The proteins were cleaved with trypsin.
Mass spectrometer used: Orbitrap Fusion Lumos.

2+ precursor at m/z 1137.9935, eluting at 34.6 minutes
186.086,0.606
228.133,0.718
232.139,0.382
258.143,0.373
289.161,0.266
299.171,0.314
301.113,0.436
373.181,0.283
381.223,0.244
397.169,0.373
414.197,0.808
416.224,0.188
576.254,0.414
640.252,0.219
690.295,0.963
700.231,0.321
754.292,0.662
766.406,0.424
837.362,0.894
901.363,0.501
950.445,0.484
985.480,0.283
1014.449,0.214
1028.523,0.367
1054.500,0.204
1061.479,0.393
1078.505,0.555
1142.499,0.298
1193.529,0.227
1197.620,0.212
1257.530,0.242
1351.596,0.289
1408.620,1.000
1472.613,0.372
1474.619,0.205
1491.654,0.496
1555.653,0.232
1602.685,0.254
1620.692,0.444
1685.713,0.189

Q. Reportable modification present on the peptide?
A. Yes, list oxidation on M7, carbamidomethylation on C16 and oxidation on M18.

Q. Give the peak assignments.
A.
y2+ 232.139
y5+ 640.252
y6+ 754.292
y7+ 901.363
y8+ 1014.449
y9+ 1142.499
y10+ 1257.530
y13+ 1472.613
b2+ 228.133
b3+ 299.171
b4+ 414.197
y4-CH4SO+ 416.224
y5-CH4SO+ 576.254
y6-CH4SO+ 690.295
y7-CH4SO+ 837.362
y8-CH4SO+ 950.445
y9-CH4SO+ 1078.505
y10-CH4SO+ 1193.529
y12-CH4SO+ 1351.596
y13-CH4SO+ 1408.620
y14-CH4SO+ 1555.653
b4-NH3+ 397.169
int. NAD 301.113

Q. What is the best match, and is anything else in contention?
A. INADIEM(+15.99)GGTDQLFNC(+57.02)TM(+15.99)GR
Reliability: 0.90

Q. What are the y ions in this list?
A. y2, y5, y6, y7, y8, y9, y10 and y13.